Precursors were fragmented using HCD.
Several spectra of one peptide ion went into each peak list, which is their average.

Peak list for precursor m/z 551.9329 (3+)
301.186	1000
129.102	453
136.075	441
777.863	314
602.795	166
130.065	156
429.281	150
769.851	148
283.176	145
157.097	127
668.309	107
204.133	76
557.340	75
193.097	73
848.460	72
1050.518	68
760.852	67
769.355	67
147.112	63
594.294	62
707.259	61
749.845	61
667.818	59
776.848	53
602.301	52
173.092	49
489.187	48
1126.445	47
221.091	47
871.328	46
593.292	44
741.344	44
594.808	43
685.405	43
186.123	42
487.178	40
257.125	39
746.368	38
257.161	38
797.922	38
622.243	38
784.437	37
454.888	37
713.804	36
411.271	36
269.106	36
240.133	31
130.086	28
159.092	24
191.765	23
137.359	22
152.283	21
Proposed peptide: VGYM[Oxidation]HW[Oxidation]YQQKPGK [0.75]; or VGYMH[Oxidation]W[Oxidation]YQQKPGK [0.20]
Annotation (best match): a2 at 129.102, y1-NH3 at 130.086, imm. Y at 136.075, y1 at 147.112, b2 at 157.097, imm. W at 159.092, y2-H2O at 186.123, GY-CO internal at 193.097, y2 at 204.133, GY internal at 221.091, QQ internal at 257.125, QK internal at 257.161, y3-H2O at 283.176, y3 at 301.186, y4-H2O at 411.271, y4 at 429.281, M[Oxidation]HW[Oxidation] internal at 487.178, y5 at 557.340, y9^2 at 594.294, y10^2 at 667.818, y12^2 at 777.863, y7 at 848.460